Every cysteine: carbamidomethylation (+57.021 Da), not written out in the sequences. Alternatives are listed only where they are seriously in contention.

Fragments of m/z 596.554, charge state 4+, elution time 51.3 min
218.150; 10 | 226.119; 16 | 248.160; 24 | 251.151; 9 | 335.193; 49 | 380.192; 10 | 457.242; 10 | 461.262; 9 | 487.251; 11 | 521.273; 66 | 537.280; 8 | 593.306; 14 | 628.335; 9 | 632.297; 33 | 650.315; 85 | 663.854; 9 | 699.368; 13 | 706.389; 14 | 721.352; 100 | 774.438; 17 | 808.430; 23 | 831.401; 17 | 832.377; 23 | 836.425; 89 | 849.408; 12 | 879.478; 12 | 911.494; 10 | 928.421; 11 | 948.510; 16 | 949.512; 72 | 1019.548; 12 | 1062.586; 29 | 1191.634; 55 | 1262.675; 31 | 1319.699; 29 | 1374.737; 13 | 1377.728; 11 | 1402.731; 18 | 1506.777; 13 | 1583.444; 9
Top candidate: [Carbamyl]-DKAVELHILEAGTNQAEWSTK [medium]
Peak assignments: 248.160 [y2]; 251.151 [int LH]; 335.193 [y3]; 380.192 [int ELH]; 457.242 [b4]; 521.273 [y4]; 650.315 [y5]; 699.368 [b6]; 721.352 [y6]; 808.430 [a7]; 831.401 [y7-H2O]; 832.377 [y7-NH3]; 836.425 [b7]; 849.408 [y7]; 949.512 [b8]; 1062.586 [b9]; 1191.634 [b10]; 1262.675 [b11]; 1319.699 [b12]; 1402.731 [b13-H2O]

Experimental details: Proteins were digested with trypsin. The mass spectrometer was Q Exactive.